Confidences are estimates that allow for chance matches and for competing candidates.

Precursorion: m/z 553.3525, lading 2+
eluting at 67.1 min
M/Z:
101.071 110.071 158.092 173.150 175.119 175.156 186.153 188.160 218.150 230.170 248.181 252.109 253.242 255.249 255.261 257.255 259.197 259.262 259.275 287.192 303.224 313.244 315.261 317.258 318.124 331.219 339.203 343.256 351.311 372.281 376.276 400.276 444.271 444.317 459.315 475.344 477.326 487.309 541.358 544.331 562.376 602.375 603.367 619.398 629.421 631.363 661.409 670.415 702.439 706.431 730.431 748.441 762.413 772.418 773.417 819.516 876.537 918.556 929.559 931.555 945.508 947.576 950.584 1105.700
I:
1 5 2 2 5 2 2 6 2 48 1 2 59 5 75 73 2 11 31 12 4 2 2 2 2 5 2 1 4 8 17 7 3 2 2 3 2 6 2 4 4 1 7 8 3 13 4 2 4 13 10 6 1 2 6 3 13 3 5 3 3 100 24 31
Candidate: (+229.16)-GLSGSVK(+229.16) (confidence 0.99)
Mods: a TMT 6/10/11-plex tag on the N-terminus and a TMT 6/10/11-plex tag on K7
Mass error: -0.4 ppm
Protein: Uncharacterized protein (MGAL_10B064201, A0A8B6GK39)
Location: 371-377
Species: Mytilus galloprovincialis
Measured neutral mass: 1104.690 Da
Marked peaks: 230.170 cleaved tag, 259.197 a1, 287.192 b1, 372.281 a2, 376.276 y1, 400.276 b2, 459.315 a3, 475.344 y2, 487.309 b3, 544.331 b4, 562.376 y3, 602.375 y4-NH3, 603.367 a5, 619.398 y4, 631.363 b5, 702.439 a6, 706.431 y5, 730.431 b6, 819.516 y6, 1105.700 parent

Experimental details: Organism: Mytilus galloprovincialis. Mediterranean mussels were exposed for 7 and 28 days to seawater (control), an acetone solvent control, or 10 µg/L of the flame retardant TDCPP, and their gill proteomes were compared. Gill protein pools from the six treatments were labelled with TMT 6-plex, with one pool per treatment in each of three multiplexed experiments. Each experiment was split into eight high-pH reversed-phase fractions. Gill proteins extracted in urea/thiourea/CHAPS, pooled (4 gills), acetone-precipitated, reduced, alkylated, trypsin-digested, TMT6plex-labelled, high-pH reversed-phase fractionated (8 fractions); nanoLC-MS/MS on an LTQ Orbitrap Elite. The sample: run type: fraction series; material: gills; mixed conditions: control, solvent control (acetone) and TDCPP 10 µg/L at 7 and 28 days; extract: high pH reversed-phase peptide fraction; fraction: fraction 6. Digest: trypsin. Measurements were performed with LTQ Orbitrap Elite as the instrument.